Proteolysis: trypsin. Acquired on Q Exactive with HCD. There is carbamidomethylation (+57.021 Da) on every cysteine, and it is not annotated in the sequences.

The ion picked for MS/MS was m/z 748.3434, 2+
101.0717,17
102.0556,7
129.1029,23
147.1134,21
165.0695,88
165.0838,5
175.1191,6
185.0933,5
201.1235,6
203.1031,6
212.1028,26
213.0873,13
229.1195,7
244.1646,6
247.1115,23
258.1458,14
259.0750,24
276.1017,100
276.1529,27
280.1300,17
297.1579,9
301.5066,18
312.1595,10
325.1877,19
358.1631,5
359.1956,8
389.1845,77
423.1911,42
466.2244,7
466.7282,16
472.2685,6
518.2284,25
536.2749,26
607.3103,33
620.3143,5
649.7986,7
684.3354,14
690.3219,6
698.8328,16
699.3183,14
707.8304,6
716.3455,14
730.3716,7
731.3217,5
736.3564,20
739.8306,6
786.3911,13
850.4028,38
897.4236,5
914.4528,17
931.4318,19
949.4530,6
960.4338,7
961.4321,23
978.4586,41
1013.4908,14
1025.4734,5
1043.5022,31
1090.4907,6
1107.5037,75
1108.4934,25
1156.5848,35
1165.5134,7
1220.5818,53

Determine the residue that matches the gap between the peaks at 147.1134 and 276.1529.
The spacing comes out at 129.0395. That corresponds to glutamate (E), residue mass 129.0426.

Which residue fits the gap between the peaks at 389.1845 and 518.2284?
gap=129.0439; residue=glutamate (E); residue mass=129.0426

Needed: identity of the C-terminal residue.
Residue: lysine (K).

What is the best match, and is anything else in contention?
- M(ox)QLEQNEALM(ox)EK (very strong)

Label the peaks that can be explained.
101.0717 -> Q immonium | 102.0556 -> E immonium | 129.1029 -> y1-18 | 147.1134 -> y1 | 212.1028 -> b2-64 | 258.1458 -> y2-18 | 259.0750 -> b2-17 | 276.1017 -> b2 | 276.1529 -> y2 | 325.1877 -> b3-64 | 359.1956 -> y3-64 | 389.1845 -> b3 | 423.1911 -> y3 | 518.2284 -> b4 | 536.2749 -> y4 | 607.3103 -> y5 | 716.3455 -> precursor-64^2 | 736.3564 -> y6 | 739.8306 -> precursor-17^2 | 850.4028 -> y7 | 914.4528 -> y8-64 | 961.4321 -> y8-17 | 978.4586 -> y8 | 1043.5022 -> y9-64 | 1107.5037 -> y9 | 1156.5848 -> y10-64 | 1220.5818 -> y10

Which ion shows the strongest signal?
The peak at m/z 276.1017 is b2: the first 2 residues (MQ), charge 1+.

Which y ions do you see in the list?
y1, y2, y3, y4, y5, y6, y7, y8, y9 and y10.

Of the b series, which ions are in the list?
b2, b3 and b4.